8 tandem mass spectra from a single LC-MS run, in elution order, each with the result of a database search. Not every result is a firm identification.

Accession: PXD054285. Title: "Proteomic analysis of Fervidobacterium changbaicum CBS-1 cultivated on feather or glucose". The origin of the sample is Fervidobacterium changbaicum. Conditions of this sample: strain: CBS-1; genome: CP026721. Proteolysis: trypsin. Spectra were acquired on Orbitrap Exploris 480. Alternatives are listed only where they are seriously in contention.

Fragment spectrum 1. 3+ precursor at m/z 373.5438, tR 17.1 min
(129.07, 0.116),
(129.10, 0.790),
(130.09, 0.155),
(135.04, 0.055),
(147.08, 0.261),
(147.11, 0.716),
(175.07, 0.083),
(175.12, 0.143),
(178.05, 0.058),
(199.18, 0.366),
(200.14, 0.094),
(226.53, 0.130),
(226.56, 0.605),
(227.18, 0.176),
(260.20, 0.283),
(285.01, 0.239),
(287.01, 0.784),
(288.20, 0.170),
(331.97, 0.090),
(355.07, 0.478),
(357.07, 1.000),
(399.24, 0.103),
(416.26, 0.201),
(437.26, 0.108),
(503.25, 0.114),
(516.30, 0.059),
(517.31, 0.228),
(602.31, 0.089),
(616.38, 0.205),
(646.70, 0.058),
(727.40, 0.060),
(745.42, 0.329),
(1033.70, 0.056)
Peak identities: [(175.12, "y1+ +R"), (288.20, "y2+ +L"), (416.26, "y3+ +Q"), (517.31, "y4+ +T"), (616.38, "y5+ +V"), (745.42, "y6+ +E"), (437.26, "y7++ +K"), (516.30, "y9++ +SA"), (175.07, "b2+ +SS"), (503.25, "b5+ +AKE"), (602.31, "b6+ +V"), (399.24, "y3-NH3+"), (727.40, "y6-H2O+"), (147.08, "a2+")]
ID: SSAKEVTQLR (almost certain)

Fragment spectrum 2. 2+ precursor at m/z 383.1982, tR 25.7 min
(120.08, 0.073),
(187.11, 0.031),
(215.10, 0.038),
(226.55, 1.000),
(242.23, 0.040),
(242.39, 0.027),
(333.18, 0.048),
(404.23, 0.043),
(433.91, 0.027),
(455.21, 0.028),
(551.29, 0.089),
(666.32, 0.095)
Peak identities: [(404.23, "y4+"), (551.29, "y5+ +F"), (666.32, "y6+ +D"), (215.10, "b2+ +VD"), (187.11, "a2+"), (120.08, "F immonium")]
ID: VDFASAR (almost certain)

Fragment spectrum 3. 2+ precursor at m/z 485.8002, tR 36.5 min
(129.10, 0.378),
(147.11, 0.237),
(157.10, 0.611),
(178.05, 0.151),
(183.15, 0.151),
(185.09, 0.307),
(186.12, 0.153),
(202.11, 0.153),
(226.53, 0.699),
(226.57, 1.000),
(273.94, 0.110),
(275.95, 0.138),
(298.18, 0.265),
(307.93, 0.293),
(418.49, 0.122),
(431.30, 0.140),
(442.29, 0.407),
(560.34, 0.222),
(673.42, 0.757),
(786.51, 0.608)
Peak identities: [(147.11, "y1+ +K"), (431.30, "y4+ +VGK"), (560.34, "y5+ +E"), (673.42, "y6+ +L"), (786.51, "y7+ +L"), (442.29, "y8++ +P"), (185.09, "b2+ +SP"), (298.18, "b3+ +L"), (129.10, "y1-H2O+"), (157.10, "a2+"), (186.12, "int GK")]
ID: SPLLEVGKK (almost certain)

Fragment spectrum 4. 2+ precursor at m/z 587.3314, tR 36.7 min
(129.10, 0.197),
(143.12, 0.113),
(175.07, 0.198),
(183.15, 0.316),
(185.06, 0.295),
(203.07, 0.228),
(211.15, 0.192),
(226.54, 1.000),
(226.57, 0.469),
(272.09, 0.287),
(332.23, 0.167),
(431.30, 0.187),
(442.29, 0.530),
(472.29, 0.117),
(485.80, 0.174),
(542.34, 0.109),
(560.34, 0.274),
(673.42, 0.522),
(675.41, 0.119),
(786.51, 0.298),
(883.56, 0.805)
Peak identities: [(332.23, "y3+ +GKK"), (431.30, "y4+ +V"), (560.34, "y5+ +E"), (673.42, "y6+ +L"), (786.51, "y7+ +L"), (883.56, "y8+ +P"), (442.29, "y8++"), (485.80, "y9++ +S"), (203.07, "b2+ +DS"), (129.10, "y1-H2O+"), (542.34, "y5-H2O+"), (185.06, "b2-H2O+"), (272.09, "b3-H2O+"), (175.07, "a2+"), (183.15, "int PL-CO"), (211.15, "int PL")]
ID: DSSPLLEVGKK selected as M+1 (almost certain)

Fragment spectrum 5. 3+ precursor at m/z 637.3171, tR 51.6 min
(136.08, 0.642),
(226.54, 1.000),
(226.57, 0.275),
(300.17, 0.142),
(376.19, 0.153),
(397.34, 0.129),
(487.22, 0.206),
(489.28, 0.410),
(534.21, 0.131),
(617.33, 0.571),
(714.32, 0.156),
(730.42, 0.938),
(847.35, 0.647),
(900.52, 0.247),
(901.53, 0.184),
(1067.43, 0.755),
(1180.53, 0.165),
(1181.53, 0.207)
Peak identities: [(376.19, "y3+ +NSR"), (489.28, "y4+ +I"), (617.33, "y5+ +Q"), (730.42, "y6+ +L"), (900.52, "y8+ +GI"), (487.22, "b4+"), (847.35, "b8+"), (1067.43, "b10+ +YG"), (534.21, "b10++"), (1180.53, "b11+ +I"), (300.17, "y5-H2O++"), (714.32, "b7-H2O+"), (136.08, "Y immonium"), (1181.53, "b11+ iso1")]
ID: RNTDGSTDYGILQINSR (almost certain)

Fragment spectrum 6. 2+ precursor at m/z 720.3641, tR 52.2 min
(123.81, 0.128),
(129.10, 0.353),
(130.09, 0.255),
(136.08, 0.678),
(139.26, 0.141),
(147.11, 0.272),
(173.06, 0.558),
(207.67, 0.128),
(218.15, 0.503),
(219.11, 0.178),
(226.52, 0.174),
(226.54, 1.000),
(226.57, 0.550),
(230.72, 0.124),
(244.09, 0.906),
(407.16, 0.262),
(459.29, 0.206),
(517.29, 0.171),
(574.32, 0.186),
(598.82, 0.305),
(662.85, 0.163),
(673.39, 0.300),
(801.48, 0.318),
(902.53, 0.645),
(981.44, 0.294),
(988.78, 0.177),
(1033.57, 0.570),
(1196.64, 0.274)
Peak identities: [(147.11, "y1+ +K"), (218.15, "y2+ +A"), (459.29, "y4+ +LQ"), (574.32, "y5+ +D"), (673.39, "y6+ +V"), (801.48, "y7+ +K"), (902.53, "y8+ +T"), (1033.57, "y9+ +M"), (517.29, "y9++"), (1196.64, "y10+ +Y"), (598.82, "y10++"), (662.85, "y12++ +GA"), (173.06, "b2+ +DG"), (244.09, "b3+ +A"), (407.16, "b4+ +Y"), (981.44, "b9+"), (129.10, "y1-H2O+"), (130.09, "y1-NH3+"), (136.08, "Y immonium")]
ID: DGAYMTKVDLQAK (almost certain)

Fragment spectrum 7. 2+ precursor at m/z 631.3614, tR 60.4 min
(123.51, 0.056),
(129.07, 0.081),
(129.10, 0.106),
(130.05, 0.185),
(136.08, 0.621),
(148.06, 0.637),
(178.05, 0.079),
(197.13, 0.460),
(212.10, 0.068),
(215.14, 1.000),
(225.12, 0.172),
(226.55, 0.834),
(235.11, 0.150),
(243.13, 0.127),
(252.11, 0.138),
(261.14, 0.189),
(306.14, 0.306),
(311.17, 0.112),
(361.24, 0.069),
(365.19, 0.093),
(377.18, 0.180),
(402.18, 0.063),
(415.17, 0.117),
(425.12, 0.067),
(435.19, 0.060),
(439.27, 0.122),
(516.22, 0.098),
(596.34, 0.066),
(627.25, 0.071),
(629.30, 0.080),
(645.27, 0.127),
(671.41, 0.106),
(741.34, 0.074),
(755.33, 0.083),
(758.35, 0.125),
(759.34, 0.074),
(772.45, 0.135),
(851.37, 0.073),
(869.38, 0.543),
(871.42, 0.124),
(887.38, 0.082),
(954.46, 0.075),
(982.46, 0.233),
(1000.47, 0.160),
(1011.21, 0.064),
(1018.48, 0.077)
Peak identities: [(361.24, "y3+ +KLT"), (671.41, "y6+ +PNV"), (772.45, "y7+ +T"), (306.14, "b3+ +AAY"), (377.18, "b4+ +A"), (215.14, "y2-H2O+"), (311.17, "int PNV"), (439.27, "int PNVK"), (136.08, "Y immonium")]
ID: AAYAITPNVKLT (highly likely)

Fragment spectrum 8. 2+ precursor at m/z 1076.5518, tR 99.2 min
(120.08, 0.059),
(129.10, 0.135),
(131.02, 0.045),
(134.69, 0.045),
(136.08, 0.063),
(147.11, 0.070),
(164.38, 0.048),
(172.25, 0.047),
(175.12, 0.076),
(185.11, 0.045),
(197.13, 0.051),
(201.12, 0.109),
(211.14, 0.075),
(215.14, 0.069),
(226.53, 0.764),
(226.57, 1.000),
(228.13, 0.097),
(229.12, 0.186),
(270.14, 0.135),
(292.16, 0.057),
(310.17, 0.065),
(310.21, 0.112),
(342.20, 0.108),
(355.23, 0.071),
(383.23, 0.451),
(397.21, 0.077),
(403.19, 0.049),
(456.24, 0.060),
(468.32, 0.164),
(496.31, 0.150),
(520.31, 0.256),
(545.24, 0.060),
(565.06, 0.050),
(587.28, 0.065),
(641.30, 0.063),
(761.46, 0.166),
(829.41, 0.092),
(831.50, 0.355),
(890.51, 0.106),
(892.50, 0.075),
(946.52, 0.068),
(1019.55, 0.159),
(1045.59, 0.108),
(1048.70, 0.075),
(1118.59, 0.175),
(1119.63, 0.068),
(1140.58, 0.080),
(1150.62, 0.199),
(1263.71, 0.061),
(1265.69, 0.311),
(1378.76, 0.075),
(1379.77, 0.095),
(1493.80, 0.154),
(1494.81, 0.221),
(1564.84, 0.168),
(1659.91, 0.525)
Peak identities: [(175.12, "y1+ +R"), (761.46, "y6+"), (890.51, "y7+ +E"), (1019.55, "y8+ +E"), (1265.69, "y10+ +FV"), (1378.76, "y11+ +I"), (1493.80, "y12+ +D"), (1564.84, "y13+ +A"), (229.12, "b2+ +DL"), (342.20, "b3+ +L"), (456.24, "b4+ +N"), (587.28, "b5+ +M"), (641.30, "b6-NH3+"), (201.12, "a2+"), (120.08, "F immonium"), (1379.77, "y11+ iso1"), (1494.81, "y12+ iso1")]
ID: DLLNMADIFVEEPFKITR selected as M+1 (about even); alternatively DLLN(+0.98)MADIFVEEPFKITR (less likely)